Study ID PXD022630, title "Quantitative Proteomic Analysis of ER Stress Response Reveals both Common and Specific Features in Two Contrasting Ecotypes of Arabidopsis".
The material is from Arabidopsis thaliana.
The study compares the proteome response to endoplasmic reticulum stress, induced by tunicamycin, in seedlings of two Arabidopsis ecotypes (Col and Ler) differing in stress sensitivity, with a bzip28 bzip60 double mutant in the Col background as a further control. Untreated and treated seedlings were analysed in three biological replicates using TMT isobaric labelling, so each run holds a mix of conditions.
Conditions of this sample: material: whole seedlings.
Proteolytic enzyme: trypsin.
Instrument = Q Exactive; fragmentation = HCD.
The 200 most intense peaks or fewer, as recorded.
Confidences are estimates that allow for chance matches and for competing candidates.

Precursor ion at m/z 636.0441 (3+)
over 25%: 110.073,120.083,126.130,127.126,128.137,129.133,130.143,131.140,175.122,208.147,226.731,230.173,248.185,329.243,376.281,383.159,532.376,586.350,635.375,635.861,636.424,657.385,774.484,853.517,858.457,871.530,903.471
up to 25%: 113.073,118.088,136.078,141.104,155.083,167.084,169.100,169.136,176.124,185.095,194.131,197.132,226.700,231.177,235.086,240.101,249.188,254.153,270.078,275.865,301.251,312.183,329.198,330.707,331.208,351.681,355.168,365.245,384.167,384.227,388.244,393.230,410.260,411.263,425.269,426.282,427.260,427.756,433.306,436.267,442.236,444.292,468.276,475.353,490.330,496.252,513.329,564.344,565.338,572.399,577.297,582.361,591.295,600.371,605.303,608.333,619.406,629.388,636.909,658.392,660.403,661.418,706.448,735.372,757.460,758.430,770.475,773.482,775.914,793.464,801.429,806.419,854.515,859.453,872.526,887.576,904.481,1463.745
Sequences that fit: {"[TMT6plex]-SAPTALTIESSSGVK[TMT6plex]": "99%"}
Calculated monoisotopic mass: 1905.0825 Da; Matched intensity: 39%; Cleavages seen: 11 of 14
Annotated peaks: 376.281: y1+ | 475.353: y2+ | 532.376: y3+ | 619.406: y4+ | 706.448: y5+ | 793.464: y6+ | 388.244: b2+ | 586.350: b4+ | 657.385: b5+ | 770.475: b6+ | 871.530: b7+ | 853.517: b7-H2O+ | 629.388: a5+ | 230.173: intact tag | 126.130: reporter ion | 127.126: reporter ion | 128.137: reporter ion | 129.133: reporter ion | 130.143: reporter ion | 131.140: reporter ion | 231.177: intact tag iso1 | 658.392: b5+ iso1 | 854.515: b7-H2O+ iso1 | 872.526: b7+ iso1